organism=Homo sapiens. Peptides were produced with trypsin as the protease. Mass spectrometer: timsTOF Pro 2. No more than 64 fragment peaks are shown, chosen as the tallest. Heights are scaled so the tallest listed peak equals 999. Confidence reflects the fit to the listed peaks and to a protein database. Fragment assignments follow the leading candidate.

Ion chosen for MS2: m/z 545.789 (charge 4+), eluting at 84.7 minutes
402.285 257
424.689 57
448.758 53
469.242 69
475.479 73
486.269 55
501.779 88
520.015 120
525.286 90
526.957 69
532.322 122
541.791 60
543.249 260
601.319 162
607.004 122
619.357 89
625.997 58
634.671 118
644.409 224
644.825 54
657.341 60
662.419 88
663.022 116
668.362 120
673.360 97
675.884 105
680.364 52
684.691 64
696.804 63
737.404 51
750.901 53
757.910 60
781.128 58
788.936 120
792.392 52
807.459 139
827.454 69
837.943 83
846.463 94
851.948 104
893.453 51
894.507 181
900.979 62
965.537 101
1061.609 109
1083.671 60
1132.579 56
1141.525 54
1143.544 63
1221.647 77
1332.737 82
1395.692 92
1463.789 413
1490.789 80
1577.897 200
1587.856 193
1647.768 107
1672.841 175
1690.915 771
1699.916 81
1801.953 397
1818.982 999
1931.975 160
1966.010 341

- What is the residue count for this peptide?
  Its length is 18 residues.

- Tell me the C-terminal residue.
  Arginine, i.e. R.

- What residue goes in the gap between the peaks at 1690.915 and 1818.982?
  The distance between the peaks is 128.067, which fits the residue mass of glutamine (Q), 128.059.

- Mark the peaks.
  402.29 (y3); 543.25 (b9-NH3++); 607.00 (y15+++); 644.41 (y5); 788.94 (y13++); 807.46 (y6); 894.51 (y7); 900.98 (y15-H2O++); 965.54 (y8); 1061.61 (y9-NH3); 1332.74 (y11-NH3); 1463.79 (y12); 1690.92 (y14); 1801.95 (y15-NH3); 1818.98 (y15); 1966.01 (y16)

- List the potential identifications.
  {"ITM[Oxidation]QNLNDRLASYLEKVR": "99%"}

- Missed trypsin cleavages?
  The sequence shows 2: after R9 and K16.